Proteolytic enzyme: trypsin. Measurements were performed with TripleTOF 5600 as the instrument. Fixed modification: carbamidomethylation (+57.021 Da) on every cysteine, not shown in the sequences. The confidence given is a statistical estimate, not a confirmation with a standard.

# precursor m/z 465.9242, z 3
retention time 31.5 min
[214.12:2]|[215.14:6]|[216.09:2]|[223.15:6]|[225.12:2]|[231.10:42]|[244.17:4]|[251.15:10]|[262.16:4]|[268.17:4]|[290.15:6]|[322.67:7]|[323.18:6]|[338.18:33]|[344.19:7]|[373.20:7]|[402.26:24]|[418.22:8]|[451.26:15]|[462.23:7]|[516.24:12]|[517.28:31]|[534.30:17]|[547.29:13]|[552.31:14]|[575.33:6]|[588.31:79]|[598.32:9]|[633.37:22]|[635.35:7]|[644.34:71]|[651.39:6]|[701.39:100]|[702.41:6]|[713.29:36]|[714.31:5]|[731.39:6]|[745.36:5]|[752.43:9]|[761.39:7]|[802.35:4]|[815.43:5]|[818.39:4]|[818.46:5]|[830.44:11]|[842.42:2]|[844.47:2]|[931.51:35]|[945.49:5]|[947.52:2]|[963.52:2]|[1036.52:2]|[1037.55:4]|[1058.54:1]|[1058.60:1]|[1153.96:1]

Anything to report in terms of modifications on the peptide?
No, nothing to report.

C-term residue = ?
Residue: lysine (K).

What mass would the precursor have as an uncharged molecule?
Neutral mass: 1394.751 Da; formula: (m/z − 1.00728) × 3.

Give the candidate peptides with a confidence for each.
#1 SIHLTVTPEDRK, probability 0.99

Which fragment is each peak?
* 644.34 = y5
* 338.18 = b3
* 633.37 = b6-H2O
* 534.30 = b5-H2O
* 451.26 = b4
* 552.31 = b5
* 752.43 = b7
* 598.32 = y10(2+)
* 322.67 = y5(2+)
* 651.39 = b6
* 945.49 = y8
* 1058.60 = y9